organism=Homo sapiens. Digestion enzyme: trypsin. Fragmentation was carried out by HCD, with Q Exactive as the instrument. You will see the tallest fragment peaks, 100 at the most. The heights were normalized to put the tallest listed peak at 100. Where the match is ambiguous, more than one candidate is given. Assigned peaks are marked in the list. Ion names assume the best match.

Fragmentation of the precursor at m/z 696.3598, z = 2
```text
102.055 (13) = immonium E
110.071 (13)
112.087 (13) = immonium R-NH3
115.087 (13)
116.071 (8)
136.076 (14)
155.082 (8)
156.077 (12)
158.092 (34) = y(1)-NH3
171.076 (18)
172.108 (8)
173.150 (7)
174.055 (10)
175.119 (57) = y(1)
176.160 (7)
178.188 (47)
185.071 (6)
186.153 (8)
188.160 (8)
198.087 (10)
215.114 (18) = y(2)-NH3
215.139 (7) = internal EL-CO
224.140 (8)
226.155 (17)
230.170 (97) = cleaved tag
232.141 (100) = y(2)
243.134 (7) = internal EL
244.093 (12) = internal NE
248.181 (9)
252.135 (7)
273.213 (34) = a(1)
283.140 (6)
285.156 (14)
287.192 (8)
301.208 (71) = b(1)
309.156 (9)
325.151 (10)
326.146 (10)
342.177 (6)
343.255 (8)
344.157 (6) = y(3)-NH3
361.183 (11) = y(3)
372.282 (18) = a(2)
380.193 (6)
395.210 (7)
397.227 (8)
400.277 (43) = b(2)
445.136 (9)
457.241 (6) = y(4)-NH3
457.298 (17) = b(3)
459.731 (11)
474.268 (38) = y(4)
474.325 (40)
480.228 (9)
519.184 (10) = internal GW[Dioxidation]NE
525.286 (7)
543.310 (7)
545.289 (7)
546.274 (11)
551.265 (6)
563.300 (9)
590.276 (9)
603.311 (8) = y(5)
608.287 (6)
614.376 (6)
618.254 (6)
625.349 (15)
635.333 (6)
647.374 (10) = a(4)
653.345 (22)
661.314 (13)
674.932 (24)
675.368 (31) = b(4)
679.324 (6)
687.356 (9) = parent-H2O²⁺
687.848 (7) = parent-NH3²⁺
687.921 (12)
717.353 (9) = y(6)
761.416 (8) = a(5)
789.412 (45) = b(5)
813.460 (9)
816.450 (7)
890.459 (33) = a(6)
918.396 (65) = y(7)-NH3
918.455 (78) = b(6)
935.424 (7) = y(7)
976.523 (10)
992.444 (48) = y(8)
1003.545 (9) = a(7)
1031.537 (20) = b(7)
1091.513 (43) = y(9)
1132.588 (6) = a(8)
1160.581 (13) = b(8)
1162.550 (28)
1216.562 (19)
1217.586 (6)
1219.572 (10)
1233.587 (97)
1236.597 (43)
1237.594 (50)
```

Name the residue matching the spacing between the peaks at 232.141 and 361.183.
Taking the difference yields 129.042, in agreement with glutamate (E), residue mass 129.043.

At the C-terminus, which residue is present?
Arginine, written R.

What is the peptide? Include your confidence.
[TMT6plex]-AVGW[Dioxidation]NELEGR
Reliability: strong, 90%
Close rivals: none in contention

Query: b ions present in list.
b1, b2, b3, b4, b5, b6, b7 and b8.

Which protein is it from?
Pterin-4-alpha-carbinolamine dehydratase (PCBD1, P61457), residues 22 to 31.

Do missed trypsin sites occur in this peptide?
Missed sites: 0.